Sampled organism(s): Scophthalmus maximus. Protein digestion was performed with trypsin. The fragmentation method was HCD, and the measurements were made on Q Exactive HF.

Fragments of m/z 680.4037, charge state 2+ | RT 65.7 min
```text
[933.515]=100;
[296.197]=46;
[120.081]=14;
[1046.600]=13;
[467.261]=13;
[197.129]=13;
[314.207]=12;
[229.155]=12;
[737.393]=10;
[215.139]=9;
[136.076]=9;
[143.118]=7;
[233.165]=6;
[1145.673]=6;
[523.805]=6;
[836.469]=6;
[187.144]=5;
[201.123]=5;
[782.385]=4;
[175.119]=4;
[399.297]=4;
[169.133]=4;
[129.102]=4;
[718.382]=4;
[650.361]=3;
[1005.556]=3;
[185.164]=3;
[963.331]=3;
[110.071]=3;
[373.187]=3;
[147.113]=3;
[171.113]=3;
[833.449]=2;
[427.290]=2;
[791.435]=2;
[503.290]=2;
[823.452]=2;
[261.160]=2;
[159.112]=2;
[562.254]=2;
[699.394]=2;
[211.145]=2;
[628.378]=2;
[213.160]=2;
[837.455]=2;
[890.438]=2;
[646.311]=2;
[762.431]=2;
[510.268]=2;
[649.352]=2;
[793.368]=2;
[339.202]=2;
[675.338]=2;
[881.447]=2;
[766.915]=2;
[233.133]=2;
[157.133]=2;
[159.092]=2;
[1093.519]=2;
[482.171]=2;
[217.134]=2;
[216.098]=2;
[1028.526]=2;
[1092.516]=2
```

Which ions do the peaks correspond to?
y1 +R = 175.119; y4 +SQL = 503.290; y5 +F = 650.361; y6 +S = 737.393; y7 +V = 836.469; y8 +P = 933.515; y8^2 = 467.261; y9 +L = 1046.600; y9^2 = 523.805; y10 +V = 1145.673; b2 +LT = 215.139; b3 +V = 314.207; b4 +L = 427.290; b2-H2O = 197.129; b3-H2O = 296.197; a2 = 187.144; a4 = 399.297; int(VL-CO) = 185.164; int(TV) = 201.123; int(LP) = 211.145; int(VL) = 213.160; int(SQ) = 216.098; immonium F = 120.081

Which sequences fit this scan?
LTVLPVSFSQLR (0.99)

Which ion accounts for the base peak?
The ion observed at m/z 933.515 is y8. It represents the last 8 residues (PVSFSQLR), charge 1+.

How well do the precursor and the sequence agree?
Using the theoretical m/z of 680.4034, one obtains an error of +0.5 ppm.

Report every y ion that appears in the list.
y1, y4, y5, y6, y7, y8, y9 and y10.